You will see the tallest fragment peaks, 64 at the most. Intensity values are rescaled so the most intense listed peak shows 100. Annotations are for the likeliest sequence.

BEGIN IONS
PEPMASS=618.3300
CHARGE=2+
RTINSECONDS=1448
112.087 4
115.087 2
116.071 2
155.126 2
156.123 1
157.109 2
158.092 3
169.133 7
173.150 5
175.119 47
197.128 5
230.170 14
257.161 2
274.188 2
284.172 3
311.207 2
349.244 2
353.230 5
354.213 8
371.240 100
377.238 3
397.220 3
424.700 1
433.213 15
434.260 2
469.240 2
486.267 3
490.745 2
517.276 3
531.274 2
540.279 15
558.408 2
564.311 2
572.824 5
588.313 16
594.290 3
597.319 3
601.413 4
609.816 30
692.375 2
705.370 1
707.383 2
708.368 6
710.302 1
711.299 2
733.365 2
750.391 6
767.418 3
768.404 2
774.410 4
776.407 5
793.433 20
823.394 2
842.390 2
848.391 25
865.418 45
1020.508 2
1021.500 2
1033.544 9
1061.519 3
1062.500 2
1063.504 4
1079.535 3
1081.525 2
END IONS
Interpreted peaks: 371.240 is y3, 175.119 is y1, 865.418 is b5, 609.816 is prec-NH3(2+), 848.391 is b5-NH3, 433.213 is b5(2+), 230.170 is cleaved tag, 354.213 is y3-NH3, 169.133 is PV-CO internal, 750.391 is b4, 353.230 is y3-H2O, 197.128 is PV internal, 112.087 is immonium R-NH3, 377.238 is b1, 158.092 is y1-NH3, 594.290 is b3, 486.267 is y4, 434.260 is b2, 733.365 is b4-NH3, 257.161 is y2-NH3, 349.244 is a1, 157.109 is y1-H2O, 274.188 is y2, 469.240 is y4-NH3, 842.390 is y7-NH3, 531.274 is b7(2+), 424.700 is b5-NH3(2+)
Assignment: (tmt)-FGC(cam)RDPVR
Estimated probability: 0.99
Runners-up: none
Modifications: a TMT 6/10/11-plex tag on the N-terminus and carbamidomethylation on C3 | Chemical formula: C50[13C]4H87N16[15N]O14S | Calculated monoisotopic mass: 1234.6444 Da | Mass error: +0.9 ppm | Matched intensity: 70% | Neutral mass: 1234.645 Da | Order not shown by the fragments: none

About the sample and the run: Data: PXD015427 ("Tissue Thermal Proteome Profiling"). Origin (species): Rattus norvegicus. Protease for the digest: trypsin. Instrument: Q Exactive (fragmentation by HCD).